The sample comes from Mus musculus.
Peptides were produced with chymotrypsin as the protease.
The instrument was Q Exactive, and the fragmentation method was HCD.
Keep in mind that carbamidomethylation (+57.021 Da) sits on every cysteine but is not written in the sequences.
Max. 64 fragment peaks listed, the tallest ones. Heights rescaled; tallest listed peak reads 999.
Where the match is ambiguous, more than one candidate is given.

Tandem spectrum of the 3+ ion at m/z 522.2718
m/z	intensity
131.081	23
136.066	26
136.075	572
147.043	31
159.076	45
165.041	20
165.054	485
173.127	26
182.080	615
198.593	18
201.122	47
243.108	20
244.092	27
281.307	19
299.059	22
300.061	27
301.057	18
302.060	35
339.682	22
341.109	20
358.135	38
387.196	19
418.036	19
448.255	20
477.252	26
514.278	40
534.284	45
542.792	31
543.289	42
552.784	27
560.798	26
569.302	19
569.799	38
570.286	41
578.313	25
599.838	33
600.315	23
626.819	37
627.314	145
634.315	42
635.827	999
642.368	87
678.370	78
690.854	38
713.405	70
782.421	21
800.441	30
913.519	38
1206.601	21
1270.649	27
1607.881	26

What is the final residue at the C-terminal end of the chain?
Tyrosine, written Y.

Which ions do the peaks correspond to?
a2 (131.081), imm Y (136.075), b2 (159.076), internal-SL-CO (173.127), y1 (182.080), internal-SL (201.122), internal-NGA (243.108), internal-GAD (244.092), internal-NGAD (358.135), b9-H2O²⁺ (448.255), b5 (514.278), b11-NH3²⁺ (534.284), b11²⁺ (542.792), b11²⁺+i (543.289), y11-H2O²⁺ (552.784), b12-H2O²⁺ (569.302), b12-NH3²⁺ (569.799), b12²⁺ (578.313), b13-H2O²⁺ (626.819), b13-NH3²⁺ (627.314), b13²⁺ (635.827), b6 (642.368), b7 (713.405), b8-H2O (782.421), b8 (800.441), b9 (913.519), b13 (1270.649)

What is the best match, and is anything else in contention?
SAQRAKASLNGADIY
Posterior probability: 99%

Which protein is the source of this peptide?
Heterogeneous nuclear ribonucleoprotein L (Hnrnpl, Q8R081), residues 240 to 254.

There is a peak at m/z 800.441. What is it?
The peak at m/z 800.441 comes from b8, that is, the first 8 residues (SAQRAKAS), charge 1+.

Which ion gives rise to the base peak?
mz=635.827; ion=b13²⁺; description=the first 13 residues (SAQRAKASLNGAD), charge 2+